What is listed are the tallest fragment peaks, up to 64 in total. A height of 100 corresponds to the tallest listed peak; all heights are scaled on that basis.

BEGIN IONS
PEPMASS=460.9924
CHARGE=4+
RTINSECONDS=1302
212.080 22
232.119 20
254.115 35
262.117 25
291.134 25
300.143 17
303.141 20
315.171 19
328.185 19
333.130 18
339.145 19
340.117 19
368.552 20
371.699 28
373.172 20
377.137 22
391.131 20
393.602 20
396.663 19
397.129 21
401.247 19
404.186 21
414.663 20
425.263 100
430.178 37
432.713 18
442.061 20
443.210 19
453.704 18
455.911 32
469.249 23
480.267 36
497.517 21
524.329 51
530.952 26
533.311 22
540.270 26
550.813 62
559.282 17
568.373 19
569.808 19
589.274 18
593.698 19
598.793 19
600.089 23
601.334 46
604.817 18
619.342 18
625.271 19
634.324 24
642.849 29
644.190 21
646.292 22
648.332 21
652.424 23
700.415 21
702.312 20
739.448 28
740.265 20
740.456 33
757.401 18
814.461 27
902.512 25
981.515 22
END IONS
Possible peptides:
1) VDLDPNSPTYSKVIHR	firm
Formula: C81H129N23O26
Calculated mass: 1839.9479 Da
Mass error: -4.0 ppm
Explained intensity: 25%
Bonds covered: 9 of 15
Taxon: Cicer arietinum
Neutral mass: 1839.940 Da
Ions assigned: y(3) at 425.263; y(9)²⁺ at 550.813; y(4) at 524.329; y(11)-NH3²⁺ at 642.849; y(6) at 739.448; b(5) at 540.270; y(7) at 902.512; y(5) at 652.424; b(4) at 443.210; b(3) at 328.185; y(13)²⁺ at 757.401

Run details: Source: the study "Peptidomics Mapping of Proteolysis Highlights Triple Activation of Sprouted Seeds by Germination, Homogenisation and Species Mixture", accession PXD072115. The instrument was timsTOF Pro.